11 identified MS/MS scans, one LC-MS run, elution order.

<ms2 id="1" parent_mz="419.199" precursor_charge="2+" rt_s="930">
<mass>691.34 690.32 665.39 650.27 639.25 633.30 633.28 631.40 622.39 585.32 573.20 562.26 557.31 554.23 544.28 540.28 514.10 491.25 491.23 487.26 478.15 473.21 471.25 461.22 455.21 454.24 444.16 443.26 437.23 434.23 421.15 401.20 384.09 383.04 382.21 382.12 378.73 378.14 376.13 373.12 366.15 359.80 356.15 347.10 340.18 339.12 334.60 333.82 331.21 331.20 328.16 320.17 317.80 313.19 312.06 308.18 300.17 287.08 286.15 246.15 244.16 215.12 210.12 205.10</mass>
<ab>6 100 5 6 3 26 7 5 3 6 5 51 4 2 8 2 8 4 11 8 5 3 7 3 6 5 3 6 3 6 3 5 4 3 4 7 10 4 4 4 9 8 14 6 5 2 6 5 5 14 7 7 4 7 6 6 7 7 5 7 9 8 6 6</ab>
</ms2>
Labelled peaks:
y_3 +SPK	331.20
y_4 +C(+57.02)	491.23
y_5 +A	562.26
y_6 +A	633.30
y_7 +G	690.32
b_2 +FG	205.10
y_3-H2O	313.19
y_4-H2O	473.21
Candidate peptides:
1. FGAAC(+57.02)SPK, very high, 99%
Chemical formula: C36H56N10O11S
Precursor neutral mass: 836.383 Da

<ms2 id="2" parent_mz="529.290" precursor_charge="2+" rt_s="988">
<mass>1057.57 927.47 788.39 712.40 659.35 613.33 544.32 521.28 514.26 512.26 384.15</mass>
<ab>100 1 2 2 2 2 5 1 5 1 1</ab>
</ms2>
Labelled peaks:
y_5	544.32
y_6 +D	659.35
y_7 +E	788.39
b_4	514.26
b_5 +V	613.33
b_6 +V	712.40
y_8-NH3	927.47
precursor	1057.57
Candidate peptides:
1. LREDVVNGR, very high, 99%
Chemical formula: C43H76N16O15
Precursor neutral mass: 1056.565 Da

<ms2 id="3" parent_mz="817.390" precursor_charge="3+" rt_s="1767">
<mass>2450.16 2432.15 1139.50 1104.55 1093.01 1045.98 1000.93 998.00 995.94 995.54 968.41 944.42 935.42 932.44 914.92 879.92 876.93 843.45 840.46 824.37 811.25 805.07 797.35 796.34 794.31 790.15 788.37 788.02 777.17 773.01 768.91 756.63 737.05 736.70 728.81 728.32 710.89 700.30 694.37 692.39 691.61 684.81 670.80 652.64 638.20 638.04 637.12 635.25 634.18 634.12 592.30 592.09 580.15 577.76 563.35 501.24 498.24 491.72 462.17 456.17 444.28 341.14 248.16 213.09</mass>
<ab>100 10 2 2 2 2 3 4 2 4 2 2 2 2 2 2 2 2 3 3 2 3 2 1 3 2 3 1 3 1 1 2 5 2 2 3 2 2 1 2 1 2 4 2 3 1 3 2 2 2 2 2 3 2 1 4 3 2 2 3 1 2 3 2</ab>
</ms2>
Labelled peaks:
y_2 +TK	248.16
y_5 +TTL	563.35
y_6 +E	692.39
y_9 +GVF	995.54
y_18²⁺	998.00
b_4	341.14
b_5 +D	456.17
b_8 +PDK	796.34
b_10²⁺ +KA	498.24
b_13²⁺ +ETD	670.80
b_14²⁺ +D	728.32
b_18²⁺	944.42
y_4-H2O	444.28
b_16-H2O²⁺	797.35
b_18-H2O²⁺	935.42
b_21-H2O²⁺	1093.01
precursor	2450.16
Candidate peptides:
1. AGDPDPDKKAETDDGVFETTLTK, high, 90%
Chemical formula: C104H164N26O42
Precursor neutral mass: 2449.148 Da

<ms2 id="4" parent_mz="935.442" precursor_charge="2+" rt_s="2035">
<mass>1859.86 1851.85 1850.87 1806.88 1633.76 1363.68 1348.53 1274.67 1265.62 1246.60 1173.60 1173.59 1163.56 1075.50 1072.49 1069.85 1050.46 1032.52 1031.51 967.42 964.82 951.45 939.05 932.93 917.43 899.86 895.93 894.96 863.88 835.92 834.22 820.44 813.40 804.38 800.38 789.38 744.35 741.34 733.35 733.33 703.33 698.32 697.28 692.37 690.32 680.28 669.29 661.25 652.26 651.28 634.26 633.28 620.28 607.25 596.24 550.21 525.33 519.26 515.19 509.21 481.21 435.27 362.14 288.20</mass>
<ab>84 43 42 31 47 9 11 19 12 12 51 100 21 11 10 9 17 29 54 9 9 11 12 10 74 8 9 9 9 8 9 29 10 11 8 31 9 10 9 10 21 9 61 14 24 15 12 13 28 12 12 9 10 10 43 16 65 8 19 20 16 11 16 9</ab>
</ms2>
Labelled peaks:
y_2 +LR	288.20
y_3 +F	435.27
y_5 +EQ	692.37
y_6 +Q	820.44
y_9 +PQQ	1173.60
y_10 +T	1274.67
b_3 +VM(+15.99)D	362.14
b_4 +F	509.21
b_5 +S	596.24
b_6 +T	697.28
b_9 +PQQ	1050.46
a_4	481.21
a_6	669.29
Candidate peptides:
1. VM(+15.99)DFSTPQQQEQFLR, very high, 99%
Chemical formula: C81H124N22O27S
Precursor neutral mass: 1868.869 Da

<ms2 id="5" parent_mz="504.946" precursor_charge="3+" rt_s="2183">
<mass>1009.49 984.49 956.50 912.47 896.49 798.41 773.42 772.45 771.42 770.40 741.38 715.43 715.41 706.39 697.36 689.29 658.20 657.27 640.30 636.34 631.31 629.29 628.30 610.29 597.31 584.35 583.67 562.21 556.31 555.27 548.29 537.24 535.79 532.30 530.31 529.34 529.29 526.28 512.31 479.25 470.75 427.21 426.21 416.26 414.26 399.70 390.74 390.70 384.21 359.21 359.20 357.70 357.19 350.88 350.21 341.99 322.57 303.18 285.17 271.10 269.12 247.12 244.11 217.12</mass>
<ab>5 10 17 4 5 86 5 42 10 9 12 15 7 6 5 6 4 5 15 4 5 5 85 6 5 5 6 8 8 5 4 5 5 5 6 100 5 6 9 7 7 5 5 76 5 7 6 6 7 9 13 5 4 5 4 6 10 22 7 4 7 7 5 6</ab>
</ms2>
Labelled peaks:
y_2 +QR	303.18
y_3 +I	416.26
y_4 +I	529.34
y_5 +W	715.43
y_6 +G	772.45
y_9²⁺ +GDL	529.29
y_12²⁺ +TRP	706.39
b_3 +TTR	359.20
b_6 +PGD	628.30
b_7 +L	741.38
b_8 +G	798.41
b_9 +W	984.49
y_4-NH3	512.31
b_6-H2O	610.29
b_8-H2O²⁺	390.70
b_11-NH3²⁺	597.31
a_9	956.50
int. GW	244.11
int. LGW	357.19
int. RPGD	426.21
Candidate peptides:
1. TTRPGDLGWIIQR, very high, 99%
Chemical formula: C67H109N21O19
Precursor neutral mass: 1511.816 Da

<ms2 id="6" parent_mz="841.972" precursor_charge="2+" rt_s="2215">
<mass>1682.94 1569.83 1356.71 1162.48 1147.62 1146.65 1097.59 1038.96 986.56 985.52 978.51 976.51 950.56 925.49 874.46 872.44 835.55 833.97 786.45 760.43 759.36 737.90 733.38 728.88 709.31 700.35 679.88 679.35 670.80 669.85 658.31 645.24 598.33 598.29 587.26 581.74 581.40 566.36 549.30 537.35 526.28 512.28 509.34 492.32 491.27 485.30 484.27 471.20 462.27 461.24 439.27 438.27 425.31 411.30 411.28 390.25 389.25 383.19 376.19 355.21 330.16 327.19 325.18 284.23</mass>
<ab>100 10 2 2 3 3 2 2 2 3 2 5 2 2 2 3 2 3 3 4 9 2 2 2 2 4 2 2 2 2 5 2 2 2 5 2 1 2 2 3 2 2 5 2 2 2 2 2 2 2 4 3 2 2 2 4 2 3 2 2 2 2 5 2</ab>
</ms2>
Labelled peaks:
y_3 +LTR	389.25
y_7	733.38
y_9 +KD	976.51
y_13²⁺	679.88
y_15 +PN	1569.83
b_3 +LPN	325.18
b_4 +I	438.27
b_5 +V	537.35
b_8 +GIK	835.55
b_9 +D	950.56
a_5	509.34
precursor	1682.94
Candidate peptides:
1. LPNIVGIKDATGDLTR, high, 90%
Chemical formula: C73H127N21O24
Precursor neutral mass: 1681.929 Da

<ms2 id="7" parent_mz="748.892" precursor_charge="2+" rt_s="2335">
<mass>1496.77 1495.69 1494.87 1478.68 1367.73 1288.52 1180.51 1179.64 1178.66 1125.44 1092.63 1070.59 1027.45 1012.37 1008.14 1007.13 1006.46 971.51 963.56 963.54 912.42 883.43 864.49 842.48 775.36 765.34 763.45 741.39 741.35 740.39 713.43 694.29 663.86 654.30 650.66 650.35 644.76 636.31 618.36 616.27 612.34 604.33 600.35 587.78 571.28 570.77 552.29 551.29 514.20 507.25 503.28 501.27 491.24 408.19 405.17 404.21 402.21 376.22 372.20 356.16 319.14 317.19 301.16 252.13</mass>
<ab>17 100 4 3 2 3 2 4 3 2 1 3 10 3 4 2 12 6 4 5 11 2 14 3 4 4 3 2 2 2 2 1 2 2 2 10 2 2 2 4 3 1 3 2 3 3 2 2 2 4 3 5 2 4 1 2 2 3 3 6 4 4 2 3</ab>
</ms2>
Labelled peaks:
y_3 +QEK	404.21
y_4 +F	551.29
y_5 +V	650.35
y_6 +I	763.45
y_7 +T	864.49
y_8 +V	963.56
y_10 +SQ	1178.66
b_3 +NGF	319.14
b_6-NH3	616.27
Candidate peptides:
1. NGFSQVTIVFQEK, high, 90%
Chemical formula: C68H105N17O21
Precursor neutral mass: 1495.769 Da

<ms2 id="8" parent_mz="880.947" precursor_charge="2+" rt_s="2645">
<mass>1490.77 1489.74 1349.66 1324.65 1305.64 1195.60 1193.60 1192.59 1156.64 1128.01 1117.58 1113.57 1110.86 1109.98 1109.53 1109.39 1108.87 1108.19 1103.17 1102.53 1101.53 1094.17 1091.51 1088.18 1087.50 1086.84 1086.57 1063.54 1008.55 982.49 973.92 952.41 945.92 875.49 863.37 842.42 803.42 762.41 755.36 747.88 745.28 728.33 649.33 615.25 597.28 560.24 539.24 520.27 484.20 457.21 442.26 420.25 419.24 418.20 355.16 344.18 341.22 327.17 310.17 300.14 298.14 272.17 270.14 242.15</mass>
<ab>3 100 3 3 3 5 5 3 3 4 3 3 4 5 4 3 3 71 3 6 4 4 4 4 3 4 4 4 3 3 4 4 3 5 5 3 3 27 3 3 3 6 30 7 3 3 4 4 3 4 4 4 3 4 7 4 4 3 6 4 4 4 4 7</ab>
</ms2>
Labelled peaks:
y_2 +PR	272.17
y_3 +F	419.24
y_5 +ET	649.33
y_6 +L	762.41
y_7 +L	875.49
y_10 +GEM	1192.59
b_8	755.36
b_14	1489.74
y_9-H2O	1117.58
b_13-H2O	1324.65
int. PAE	298.14
int. LET	344.18
int. PAEG	355.16
int. PAEGE	484.20
int. PAEGEM	615.25
Candidate peptides:
1. SAIPAEGEMLLETFPR, high, 90%
Chemical formula: C78H125N19O25S
Precursor neutral mass: 1759.879 Da

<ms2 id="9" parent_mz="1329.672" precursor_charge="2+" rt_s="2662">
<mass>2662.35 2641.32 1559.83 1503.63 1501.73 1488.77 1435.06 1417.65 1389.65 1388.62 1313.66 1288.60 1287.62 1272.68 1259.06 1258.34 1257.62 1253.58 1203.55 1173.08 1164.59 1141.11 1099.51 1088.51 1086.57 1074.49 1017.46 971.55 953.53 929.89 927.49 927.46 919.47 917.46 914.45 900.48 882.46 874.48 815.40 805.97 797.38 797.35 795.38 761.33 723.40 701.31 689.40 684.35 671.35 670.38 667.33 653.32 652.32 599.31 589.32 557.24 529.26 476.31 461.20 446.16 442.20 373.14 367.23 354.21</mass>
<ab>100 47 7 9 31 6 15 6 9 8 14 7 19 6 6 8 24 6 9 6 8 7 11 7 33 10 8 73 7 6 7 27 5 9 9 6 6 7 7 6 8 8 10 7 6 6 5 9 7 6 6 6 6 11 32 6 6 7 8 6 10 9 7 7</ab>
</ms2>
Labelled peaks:
y_5	589.32
y_8 +SVV	874.48
y_9 +P	971.55
y_10 +D	1086.57
y_15	1559.83
y_23²⁺	1173.08
b_9	927.49
b_11 +GD	1099.51
b_13 +TS	1287.62
b_15 +TL	1501.73
y_6-H2O	670.38
y_6-NH3	671.35
y_9-H2O	953.53
y_18-NH3²⁺	914.45
y_23-NH3²⁺	1164.59
b_6-H2O	652.32
b_6-NH3	653.32
b_8-NH3	797.35
Candidate peptides:
1. IAENELGSLGDTSTLADPSVVDDLVK, high, 90%
Chemical formula: C113H188N28O45
Precursor neutral mass: 2657.329 Da

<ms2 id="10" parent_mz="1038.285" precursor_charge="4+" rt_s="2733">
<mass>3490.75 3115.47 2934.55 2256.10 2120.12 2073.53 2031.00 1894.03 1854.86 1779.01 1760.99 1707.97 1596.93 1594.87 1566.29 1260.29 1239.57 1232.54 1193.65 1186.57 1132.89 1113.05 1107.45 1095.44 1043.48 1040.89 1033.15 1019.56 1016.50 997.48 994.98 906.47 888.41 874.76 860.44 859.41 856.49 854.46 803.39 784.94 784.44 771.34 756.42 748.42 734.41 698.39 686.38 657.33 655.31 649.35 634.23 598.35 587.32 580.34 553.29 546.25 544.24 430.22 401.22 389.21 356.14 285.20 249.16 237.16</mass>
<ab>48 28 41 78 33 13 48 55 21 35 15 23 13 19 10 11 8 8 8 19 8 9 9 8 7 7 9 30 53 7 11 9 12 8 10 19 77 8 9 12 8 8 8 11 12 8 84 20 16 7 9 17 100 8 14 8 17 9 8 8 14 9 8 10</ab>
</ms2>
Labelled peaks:
y_3 +DVR	389.21
y_5 +PT	587.32
y_6 +V	686.38
y_8 +GI	856.49
y_9 +Y	1019.56
y_18	2031.00
y_21²⁺ +DPE	1186.57
b_6	598.35
b_15	1594.87
b_16 +L	1707.97
b_17 +A	1779.01
b_18 +D	1894.03
b_20 +PE	2120.12
b_29²⁺	1566.29
b_6-H2O	580.34
b_17-H2O	1760.99
int. PEE	356.14
int. PPAYD	544.24
int. PEPPAY	655.31
Candidate peptides:
1. SIVANLNTTKPDQLVLADPEPPAYDPEELYGIVPTDVR, high, 90%
Chemical formula: C186H293N45O62
Precursor neutral mass: 4149.111 Da

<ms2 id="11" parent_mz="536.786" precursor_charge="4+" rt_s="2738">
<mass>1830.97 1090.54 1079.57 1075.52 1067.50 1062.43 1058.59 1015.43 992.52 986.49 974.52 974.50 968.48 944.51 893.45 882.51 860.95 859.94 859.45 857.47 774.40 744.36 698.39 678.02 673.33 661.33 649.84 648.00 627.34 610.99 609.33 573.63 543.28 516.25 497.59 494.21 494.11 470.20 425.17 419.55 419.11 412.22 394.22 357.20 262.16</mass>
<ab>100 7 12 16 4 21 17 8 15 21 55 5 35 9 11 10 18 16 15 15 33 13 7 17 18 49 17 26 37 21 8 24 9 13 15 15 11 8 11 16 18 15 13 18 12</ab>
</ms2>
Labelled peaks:
y_5	661.33
y_6 +L	774.40
y_8 +SL	974.52
y_14²⁺	859.45
y_15 +I	1830.97
y_15³⁺	610.99
int. RPFD	516.25
Candidate peptides:
1. IAEIEVRPFDSLLMHFAR, high, 90%
Chemical formula: C98H154N26O26S
Precursor neutral mass: 2143.115 Da

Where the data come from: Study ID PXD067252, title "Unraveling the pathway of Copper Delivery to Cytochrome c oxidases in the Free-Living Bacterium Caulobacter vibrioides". This sample is of Caulobacter vibrioides NA1000 origin. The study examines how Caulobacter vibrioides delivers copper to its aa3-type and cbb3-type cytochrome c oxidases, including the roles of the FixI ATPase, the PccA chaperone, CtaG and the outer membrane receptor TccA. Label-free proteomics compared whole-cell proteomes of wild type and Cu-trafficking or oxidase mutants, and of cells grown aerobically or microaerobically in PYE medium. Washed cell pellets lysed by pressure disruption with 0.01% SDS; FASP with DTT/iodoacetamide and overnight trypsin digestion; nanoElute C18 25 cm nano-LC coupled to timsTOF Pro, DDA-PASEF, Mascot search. The sample: strain: NA1000; material: whole cells. Peptides were produced with trypsin as the protease. Acquisition instrument: timsTOF Pro.